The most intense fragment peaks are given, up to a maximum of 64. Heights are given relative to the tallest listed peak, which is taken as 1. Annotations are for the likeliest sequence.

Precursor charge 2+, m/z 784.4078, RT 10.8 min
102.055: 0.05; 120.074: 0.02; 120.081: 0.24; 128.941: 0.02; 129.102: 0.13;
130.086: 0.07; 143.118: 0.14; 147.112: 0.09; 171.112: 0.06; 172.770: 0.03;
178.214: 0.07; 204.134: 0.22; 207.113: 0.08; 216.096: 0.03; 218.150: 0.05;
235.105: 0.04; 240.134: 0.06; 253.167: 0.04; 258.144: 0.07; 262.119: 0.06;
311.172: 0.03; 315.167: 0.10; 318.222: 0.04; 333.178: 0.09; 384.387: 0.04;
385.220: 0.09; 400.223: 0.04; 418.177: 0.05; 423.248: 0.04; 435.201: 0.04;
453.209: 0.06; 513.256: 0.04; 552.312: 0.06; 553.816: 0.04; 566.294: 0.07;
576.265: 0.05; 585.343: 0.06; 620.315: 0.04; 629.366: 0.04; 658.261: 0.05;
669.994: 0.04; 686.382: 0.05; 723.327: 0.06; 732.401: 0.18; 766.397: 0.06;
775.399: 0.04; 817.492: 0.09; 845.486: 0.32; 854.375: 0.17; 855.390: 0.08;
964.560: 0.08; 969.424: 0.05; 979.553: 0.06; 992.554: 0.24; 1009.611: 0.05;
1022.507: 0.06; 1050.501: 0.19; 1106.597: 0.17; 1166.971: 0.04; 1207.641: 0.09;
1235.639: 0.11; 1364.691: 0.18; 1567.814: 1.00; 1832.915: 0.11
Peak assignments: 147.112: y1 | 204.134: y2 | 333.178: y3 | 576.265: y5 | 723.327: y6 | 385.220: b3 | 585.343: b5 | 732.401: b6 | 845.486: b7 | 423.248: b7 2+ | 992.554: b8 | 1106.597: b9 | 1235.639: b10 | 1364.691: b11 | 129.102: y1-H2O | 130.086: y1-NH3 | 315.167: y3-H2O | 253.167: b2-NH3 | 817.492: a7 | 964.560: a8 | 1207.641: a10 | 775.399: precursor-H2O 2+ | 1567.814: precursor | 102.055: immonium E | 120.081: immonium F
Likeliest peptide: IRDVTFLFNEEGK
Match confidence: confident
Other candidates: none
PTMs: none
Formula: C71H110N18O22
Monoisotopic mass: 1566.8042 Da
Mass error: -2.0 ppm
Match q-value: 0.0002

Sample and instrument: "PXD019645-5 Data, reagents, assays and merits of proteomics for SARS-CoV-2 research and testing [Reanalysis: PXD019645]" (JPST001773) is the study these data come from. The protease used was trypsin. Data acquired on Orbitrap Fusion Lumos.